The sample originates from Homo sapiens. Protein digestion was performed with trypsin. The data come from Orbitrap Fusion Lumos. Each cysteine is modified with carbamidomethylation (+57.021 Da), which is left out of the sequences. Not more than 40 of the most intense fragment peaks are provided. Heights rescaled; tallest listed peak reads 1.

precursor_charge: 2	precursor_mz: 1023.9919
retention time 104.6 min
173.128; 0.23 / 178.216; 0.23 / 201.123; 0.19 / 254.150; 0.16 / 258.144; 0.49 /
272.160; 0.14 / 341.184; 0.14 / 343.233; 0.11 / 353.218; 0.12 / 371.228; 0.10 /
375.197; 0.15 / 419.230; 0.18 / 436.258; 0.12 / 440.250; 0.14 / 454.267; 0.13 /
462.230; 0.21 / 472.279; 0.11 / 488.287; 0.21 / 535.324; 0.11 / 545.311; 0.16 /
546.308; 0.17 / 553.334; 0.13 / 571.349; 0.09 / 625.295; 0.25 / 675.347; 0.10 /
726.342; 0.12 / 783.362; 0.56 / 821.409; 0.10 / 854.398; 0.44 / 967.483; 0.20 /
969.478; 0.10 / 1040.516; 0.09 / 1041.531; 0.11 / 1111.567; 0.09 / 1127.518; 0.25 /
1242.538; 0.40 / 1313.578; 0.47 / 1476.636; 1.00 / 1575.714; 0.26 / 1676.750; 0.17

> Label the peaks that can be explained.
y4 375.197
y5 +S 462.230
y6 +Y 625.295
y7 +T 726.342
y8 +G 783.362
y9 +A 854.398
y10 +L 967.483
y11 +C 1127.518
y12 +D 1242.538
y13 +A 1313.578
y14 +Y 1476.636
y15 +V 1575.714
y16 +T 1676.750
b2 +SL 201.123
b3 +G 258.144
b4 +L 371.228
b5 +T 472.279
b6 +V 571.349
b4-H2O 353.218
b5-H2O 454.267
b6-H2O 553.334
a2 173.128
a4 343.233
internal GLT-H2O 254.150
internal GLT 272.160

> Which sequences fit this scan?
SLGLTVYADCLAGTYSGGNK
Probability: 0.99

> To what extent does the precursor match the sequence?
The computed m/z is 1023.9937; the error is therefore -1.7 ppm.

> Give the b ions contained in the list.
b2, b3, b4, b5 and b6.

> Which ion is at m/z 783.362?
The m/z 783.362 peak is y8, meaning the last 8 residues (GTYSGGNK), charge 1+.

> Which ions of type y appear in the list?
y4, y5, y6, y7, y8, y9, y10, y11, y12, y13, y14, y15 and y16.